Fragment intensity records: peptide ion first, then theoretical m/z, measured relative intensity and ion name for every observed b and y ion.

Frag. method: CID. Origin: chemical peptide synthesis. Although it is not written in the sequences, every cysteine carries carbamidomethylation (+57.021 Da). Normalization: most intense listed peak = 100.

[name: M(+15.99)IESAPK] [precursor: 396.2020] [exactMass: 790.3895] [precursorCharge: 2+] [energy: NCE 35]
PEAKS
#1 147.113	47 = y1
#2 244.166	34 = y2
#3 261.127	36 = b2
#4 266.142	2 = y5^2
#5 315.203	10 = y3
#6 390.169	15 = b3
#7 402.235	18 = y4
#8 477.201	6 = b4
#9 531.277	100 = y5
#10 548.238	13 = b5
#11 644.361	14 = y6
#12 645.291	25 = b6

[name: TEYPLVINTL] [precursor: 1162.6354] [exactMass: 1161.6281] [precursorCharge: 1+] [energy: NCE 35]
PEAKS
#1 347.193	1 = y3
#2 394.161	3 = b3
#3 460.277	1 = y4
#4 491.214	2 = b4
#5 559.345	6 = y5
#6 604.298	8 = b5
#7 672.429	2 = y6
#8 703.366	92 = b6
#9 769.482	89 = y7
#10 816.450	100 = b7
#11 930.493	25 = b8
#12 932.545	61 = y8
#13 1031.541	62 = b9
#14 1061.588	1 = y9

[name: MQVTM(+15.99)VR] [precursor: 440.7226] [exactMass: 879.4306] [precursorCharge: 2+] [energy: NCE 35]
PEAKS
#1 175.119	5 = y1
#2 260.106	46 = b2
#3 274.187	7 = y2
#4 311.173	2 = y5^2
#5 359.175	17 = b3
#6 375.202	29 = y6^2
#7 421.223	3 = y3
#8 460.222	1 = b4
#9 522.270	35 = y4
#10 607.258	3 = b5
#11 621.339	100 = y5
#12 706.326	3 = b6
#13 749.397	8 = y6

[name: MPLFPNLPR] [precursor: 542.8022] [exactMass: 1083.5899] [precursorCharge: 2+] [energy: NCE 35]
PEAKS
#1 175.119	1 = y1
#2 229.101	3 = b2
#3 250.153	1 = y4^2
#4 272.172	4 = y2
#5 298.679	8 = y5^2
#6 342.185	27 = b3
#7 372.214	3 = y6^2
#8 385.256	1 = y3
#9 428.756	1 = y7^2
#10 477.282	63 = y8^2
#11 489.253	30 = b4
#12 499.299	3 = y4
#13 586.306	1 = b5
#14 596.352	100 = y5
#15 700.349	1 = b6
#16 743.420	36 = y6
#17 813.433	5 = b7
#18 856.504	25 = y7
#19 910.486	1 = b8
#20 953.557	12 = y8

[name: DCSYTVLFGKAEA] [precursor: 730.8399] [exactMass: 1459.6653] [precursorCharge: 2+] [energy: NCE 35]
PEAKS
#1 219.098	2 = y2
#2 276.065	3 = b2
#3 290.135	4 = y3
#4 363.097	2 = b3
#5 368.205	2 = y7^2
#6 418.230	6 = y4
#7 468.263	1 = y9^2
#8 475.251	37 = y5
#9 526.160	3 = b4
#10 586.276	4 = b10^2
#11 593.311	3 = y11^2
#12 621.795	14 = b11^2
#13 622.320	42 = y6
#14 627.208	5 = b5
#15 673.326	25 = y12^2
#16 686.316	100 = b12^2
#17 735.404	2 = y7
#18 834.472	7 = y8
#19 839.360	19 = b7
#20 935.520	13 = y9
#21 986.429	26 = b8
#22 1043.450	7 = b9
#23 1098.583	4 = y10
#24 1171.545	14 = b10
#25 1185.615	7 = y11
#26 1242.582	28 = b11
#27 1371.625	1 = b12

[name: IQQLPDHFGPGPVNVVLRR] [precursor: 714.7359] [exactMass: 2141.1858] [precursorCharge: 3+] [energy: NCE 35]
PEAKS
#1 222.656	1 = y3^2
#2 242.150	7 = b2
#3 272.190	1 = y4^2
#4 331.220	1 = y2
#5 370.208	10 = b3
#6 428.280	1 = y7^2
#7 444.304	1 = y3
#8 476.806	1 = y8^2
#9 483.293	5 = b4
#10 490.253	1 = b8^2
#11 505.317	1 = y9^2
#12 543.373	2 = y4
#13 553.843	5 = y10^2
#14 567.291	1 = b10^2
#15 582.354	8 = y11^2
#16 595.801	1 = b11^2
#17 642.441	3 = y5
#18 644.328	2 = b12^2
#19 655.888	5 = y12^2
#20 695.372	2 = b6
#21 724.418	26 = y13^2
#22 756.484	1 = y6
#23 781.931	2 = y14^2
#24 800.418	2 = b15^2
#25 830.458	100 = y15^2
#26 832.431	3 = b7
#27 855.552	1 = y7
#28 887.000	29 = y16^2
#29 906.494	1 = b17^2
#30 951.029	57 = y17^2
#31 979.500	2 = b8
#32 984.544	4 = b18^2
#33 1009.627	1 = y9
#34 1015.058	3 = y18^2
#35 1036.521	1 = b9
#36 1106.679	1 = y10
#37 1133.574	1 = b10
#38 1163.701	1 = y11
#39 1190.595	1 = b11
#40 1287.648	1 = b12
#41 1310.769	1 = y12
#42 1447.828	1 = y13

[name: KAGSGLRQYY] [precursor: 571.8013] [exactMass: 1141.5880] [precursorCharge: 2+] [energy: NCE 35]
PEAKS
#1 182.081	7 = y1
#2 200.139	5 = b2
#3 201.111	1 = b5^2
#4 257.161	2 = b3
#5 335.703	2 = b7^2
#6 344.193	3 = b4
#7 345.145	7 = y2
#8 399.733	9 = b8^2
#9 400.208	9 = y6^2
#10 401.214	2 = b5
#11 443.725	1 = y7^2
#12 473.203	4 = y3
#13 481.264	55 = b9^2
#14 507.754	1 = y9^2
#15 514.298	5 = b6
#16 629.304	12 = y4
#17 670.399	10 = b7
#18 742.388	6 = y5
#19 798.458	6 = b8
#20 799.410	23 = y6
#21 886.442	11 = y7
#22 943.463	83 = y8
#23 961.521	4 = b9
#24 1014.500	100 = y9

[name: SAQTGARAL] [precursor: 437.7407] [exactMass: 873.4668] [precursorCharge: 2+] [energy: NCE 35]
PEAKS
#1 132.102	3 = y1
#2 159.076	6 = b2
#3 203.139	8 = y2
#4 244.153	1 = y5^2
#5 287.135	13 = b3
#6 294.677	1 = y6^2
#7 336.675	2 = b7^2
#8 358.706	100 = y7^2
#9 372.193	22 = b8^2
#10 388.183	34 = b4
#11 394.225	2 = y8^2
#12 430.277	23 = y4
#13 445.204	4 = b5
#14 487.299	53 = y5
#15 516.241	5 = b6
#16 588.346	60 = y6
#17 672.342	15 = b7
#18 716.405	9 = y7
#19 743.379	13 = b8
#20 787.442	1 = y8